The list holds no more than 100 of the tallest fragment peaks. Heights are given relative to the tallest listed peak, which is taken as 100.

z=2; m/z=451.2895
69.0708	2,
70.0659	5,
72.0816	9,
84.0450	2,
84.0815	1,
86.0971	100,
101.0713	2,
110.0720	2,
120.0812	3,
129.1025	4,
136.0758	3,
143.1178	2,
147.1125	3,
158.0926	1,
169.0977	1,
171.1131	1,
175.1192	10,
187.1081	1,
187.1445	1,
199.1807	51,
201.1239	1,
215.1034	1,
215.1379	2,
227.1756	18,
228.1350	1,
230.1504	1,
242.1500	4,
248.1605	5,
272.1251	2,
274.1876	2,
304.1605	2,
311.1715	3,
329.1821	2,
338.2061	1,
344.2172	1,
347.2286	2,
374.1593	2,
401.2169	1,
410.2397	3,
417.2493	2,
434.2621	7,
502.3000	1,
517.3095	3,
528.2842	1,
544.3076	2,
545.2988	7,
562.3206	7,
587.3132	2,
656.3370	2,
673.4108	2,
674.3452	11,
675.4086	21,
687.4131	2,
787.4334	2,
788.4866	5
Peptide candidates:
1) ILIQSVTK (prob. 99%)
Elemental formula: C41H76N10O12 | Precursor error: +0.0 ppm | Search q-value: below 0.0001 | Protein: N-acetyltransferase domain-containing protein (FRAAL6875, Q0RAP3) | Protein positions: 126-133 | Observed mass: 900.564 Da | Residues whose order the peaks leave open: none
Marked peaks:
72.08: imm. V
84.05: imm. Q-NH3
84.08: imm. K-NH3
86.10: imm. L/I
101.07: imm. Q
129.10: y1-H2O
147.11: y1
169.10: internal SV-H2O
187.11: internal SV
199.18: a2
201.12: internal VT
227.18: b2
230.15: y2-H2O
242.15: internal IQ
248.16: y2
311.17: internal IQS-H2O
329.18: internal IQS
338.21: y6^2+
347.23: y3
434.26: y4
544.31: y5-H2O
545.30: y5-NH3
562.32: y5
675.41: y6
788.49: y7

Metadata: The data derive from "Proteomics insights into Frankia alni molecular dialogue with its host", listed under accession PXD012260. The sample comes from Frankia alni ACN14a. The sample: strain: ACN14a. The protease here was trypsin. The peptides were measured on Q Exactive.